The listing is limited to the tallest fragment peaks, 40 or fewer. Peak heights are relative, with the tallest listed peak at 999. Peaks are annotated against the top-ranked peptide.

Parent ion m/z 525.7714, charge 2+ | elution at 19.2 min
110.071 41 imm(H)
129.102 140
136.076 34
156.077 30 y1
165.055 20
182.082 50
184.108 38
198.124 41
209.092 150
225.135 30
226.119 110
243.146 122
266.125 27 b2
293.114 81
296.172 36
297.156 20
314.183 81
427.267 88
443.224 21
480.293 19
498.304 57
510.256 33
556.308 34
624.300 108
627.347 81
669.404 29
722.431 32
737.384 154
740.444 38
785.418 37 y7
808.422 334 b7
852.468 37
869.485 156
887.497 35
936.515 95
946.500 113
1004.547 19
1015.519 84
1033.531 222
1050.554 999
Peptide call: HQILSQTSH
Probability correct: 70%
Other contenders: HQITSQLSH (confidence 20%)
Neutral mass: 1049.528 Da
Likely interfering peptide: NKAINKAEY, 2+, precursor 525.78. Ions: y1 182.08, b2 243.15, b3 314.18, b4 427.27, y4 510.26, y5 624.30, b6 669.40, y6 737.38, b7 740.44, b8 869.49, y8 936.52

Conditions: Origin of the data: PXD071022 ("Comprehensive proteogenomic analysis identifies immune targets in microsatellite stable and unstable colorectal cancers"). Taxon: Homo sapiens. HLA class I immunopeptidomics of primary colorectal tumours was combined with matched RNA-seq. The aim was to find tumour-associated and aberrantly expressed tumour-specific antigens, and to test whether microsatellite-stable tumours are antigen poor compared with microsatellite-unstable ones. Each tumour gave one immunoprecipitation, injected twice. Sample details: material: primary tumor tissue (colon); clinical group: colorectal adenocarcinoma; extract: HLA class I peptides (W6/32 immunoprecipitation). No protease was used to prepare these peptides. Data were collected on Orbitrap Ascend.